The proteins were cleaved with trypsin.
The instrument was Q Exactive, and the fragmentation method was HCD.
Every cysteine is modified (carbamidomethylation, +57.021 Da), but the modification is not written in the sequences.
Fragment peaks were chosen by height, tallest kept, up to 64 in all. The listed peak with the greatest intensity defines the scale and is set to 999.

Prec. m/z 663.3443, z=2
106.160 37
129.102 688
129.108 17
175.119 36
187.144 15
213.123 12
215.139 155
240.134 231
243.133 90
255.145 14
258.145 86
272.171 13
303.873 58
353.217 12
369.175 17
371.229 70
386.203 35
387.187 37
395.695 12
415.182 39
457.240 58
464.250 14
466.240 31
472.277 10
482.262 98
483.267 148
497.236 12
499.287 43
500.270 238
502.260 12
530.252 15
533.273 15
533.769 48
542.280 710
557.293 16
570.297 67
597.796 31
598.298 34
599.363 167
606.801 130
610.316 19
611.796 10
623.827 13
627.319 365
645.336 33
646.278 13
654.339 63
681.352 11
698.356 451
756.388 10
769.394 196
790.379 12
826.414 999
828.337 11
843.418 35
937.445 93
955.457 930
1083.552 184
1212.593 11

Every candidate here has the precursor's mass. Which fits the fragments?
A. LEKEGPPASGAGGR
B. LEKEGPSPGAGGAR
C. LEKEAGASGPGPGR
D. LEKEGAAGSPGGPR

Chosen: D (LEKEGAAGSPGGPR). Matched b and y ion counts: 13 for A, 13 for B, 14 for C and 19 for D.

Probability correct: 99%
Peak annotations: 826.41 y10, 955.46 y11, 542.28 y12++, 698.36 y8, 627.32 y7, 500.27 b4, 240.13 int. EK-H2O, 769.39 y9, 1083.55 y12, 215.14 a2, 483.27 y5, 606.80 y13++, 482.26 b4-H2O, 937.45 y11-H2O, 243.13 b2, 258.15 int. EK, 371.23 b3, 570.30 y6, 654.34 precursor-H2O++, 533.77 y12-NH3++, 387.19 int. EKE, 175.12 y1, 386.20 int. KEGA, 843.42 b9, 598.30 y13-H2O++ iso1, 466.24 y5-NH3, 597.80 y13-H2O++, 610.32 b6-H2O, 369.18 int. EKE-H2O, 557.29 b5, 533.27 y12-H2O++, 255.15 y2-NH3, 272.17 y2, 353.22 b3-H2O, 1212.59 y13, 681.35 b7-H2O, 472.28 a4, 756.39 b8